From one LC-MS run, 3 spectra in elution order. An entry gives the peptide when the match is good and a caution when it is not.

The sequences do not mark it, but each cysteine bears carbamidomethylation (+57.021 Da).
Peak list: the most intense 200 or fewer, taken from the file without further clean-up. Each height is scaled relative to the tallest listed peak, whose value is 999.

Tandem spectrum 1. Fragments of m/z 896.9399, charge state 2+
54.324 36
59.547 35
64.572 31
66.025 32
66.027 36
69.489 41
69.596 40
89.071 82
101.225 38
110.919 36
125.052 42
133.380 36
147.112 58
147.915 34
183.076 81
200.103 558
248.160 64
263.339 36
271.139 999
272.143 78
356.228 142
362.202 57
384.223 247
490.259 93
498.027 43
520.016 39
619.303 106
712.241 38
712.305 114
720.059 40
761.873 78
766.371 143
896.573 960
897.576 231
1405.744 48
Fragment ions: 147.112 is y1; 183.076 is b2-NH3; 200.103 is b2; 248.160 is y2; 271.139 is b3; 272.143 is b3 M+1; 356.228 is a4; 384.223 is b4; 761.873 is y15 2+
Call: AQALDSSSRTGSESPATK (0.90)
Mods: none
Backbone bonds with an ion: 5 of 17

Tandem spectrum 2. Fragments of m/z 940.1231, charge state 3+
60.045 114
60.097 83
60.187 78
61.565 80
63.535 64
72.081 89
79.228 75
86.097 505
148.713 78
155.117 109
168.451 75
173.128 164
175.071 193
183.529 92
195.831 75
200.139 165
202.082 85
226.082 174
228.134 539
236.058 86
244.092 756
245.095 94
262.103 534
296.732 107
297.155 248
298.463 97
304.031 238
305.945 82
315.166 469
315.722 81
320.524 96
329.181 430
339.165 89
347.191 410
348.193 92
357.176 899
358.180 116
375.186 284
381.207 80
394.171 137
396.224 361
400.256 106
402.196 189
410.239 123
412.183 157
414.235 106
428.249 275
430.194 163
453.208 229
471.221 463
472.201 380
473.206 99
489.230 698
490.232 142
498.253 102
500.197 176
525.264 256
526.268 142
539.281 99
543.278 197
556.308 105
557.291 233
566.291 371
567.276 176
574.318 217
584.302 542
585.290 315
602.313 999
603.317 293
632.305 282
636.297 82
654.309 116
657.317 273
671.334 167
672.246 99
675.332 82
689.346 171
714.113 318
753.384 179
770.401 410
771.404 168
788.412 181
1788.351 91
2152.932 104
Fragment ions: 60.045 is a1; 72.081 is imm(V); 86.097 is imm(L/I); 175.071 is b2; 200.139 is internal IN-CO; 228.134 is internal IN; 244.092 is b3-H2O; 245.095 is b3-H2O M+1; 262.103 is b3; 297.155 is internal SIN-H2O; 315.166 is internal SIN; 347.191 is a4; 348.193 is a4 M+1; 357.176 is b4-H2O; 358.180 is b4-H2O M+1; 375.186 is b4; 402.196 is internal SSIN; 414.235 is internal NISV; 428.249 is internal SINI; 471.221 is b5-H2O; 472.201 is b5-NH3; 473.206 is b5-NH3 M+1; 489.230 is b5; 490.232 is b5 M+1; 500.197 is internal PTGED; 557.291 is y9 2+; 574.318 is a6; 584.302 is b6-H2O; 585.290 is b6-NH3; 602.313 is b6; 603.317 is b6 M+1; 632.305 is y5; 671.334 is b7-H2O; 689.346 is b7; 770.401 is b8-H2O; 771.404 is b8-H2O M+1; 788.412 is b8
Call: SSSINISVPTGEDGDFVERPVPEQMK (0.90)
Mods: none
Backbone bonds with an ion: 9 of 25

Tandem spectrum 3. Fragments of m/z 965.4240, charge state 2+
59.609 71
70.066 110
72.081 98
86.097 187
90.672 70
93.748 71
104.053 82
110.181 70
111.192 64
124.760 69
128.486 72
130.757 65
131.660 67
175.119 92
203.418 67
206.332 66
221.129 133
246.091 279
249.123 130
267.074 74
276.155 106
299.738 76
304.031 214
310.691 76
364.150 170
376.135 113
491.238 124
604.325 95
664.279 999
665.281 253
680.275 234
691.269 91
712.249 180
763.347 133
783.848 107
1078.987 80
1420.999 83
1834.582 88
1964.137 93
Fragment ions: 70.066 is imm(P); 72.081 is imm(V); 86.097 is imm(L/I); 104.053 is imm(M); 221.129 is a2; 249.123 is b2; 276.155 is y2; 364.150 is b3; 376.135 is internal PM[Oxidation]M; 664.279 is y5; 665.281 is y5 M+1; 763.347 is y6; 783.848 is y13 2+
Call: TFDPM[Oxidation]MSEVLVPCMEK (0.45); TFDPMM[Oxidation]SEVLVPCMEK (0.45)
The peaks do not settle the modification site.

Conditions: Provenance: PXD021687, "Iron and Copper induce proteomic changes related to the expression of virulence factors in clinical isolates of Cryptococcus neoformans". organism=Cryptococcus neoformans VNI. The study asks how combined iron and copper exposure changes the cytoplasmic proteome of two clinical isolates of Cryptococcus neoformans var. grubii VNI with high and low pathogenicity. Each isolate was grown in minimal medium with or without 50 µM iron plus 500 µM copper, in four biological replicates, and the conditions were compared by label-free quantitative proteomics. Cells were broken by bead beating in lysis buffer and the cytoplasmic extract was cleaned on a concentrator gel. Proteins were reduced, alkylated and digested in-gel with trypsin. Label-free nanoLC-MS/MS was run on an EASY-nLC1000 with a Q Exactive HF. The sample: strain: clinical isolate 2807 (VNI); material: cytoplasmic protein extract of yeast cells; medium: minimal medium. Proteins were digested with trypsin. What were the spectra measured on? Q Exactive HF.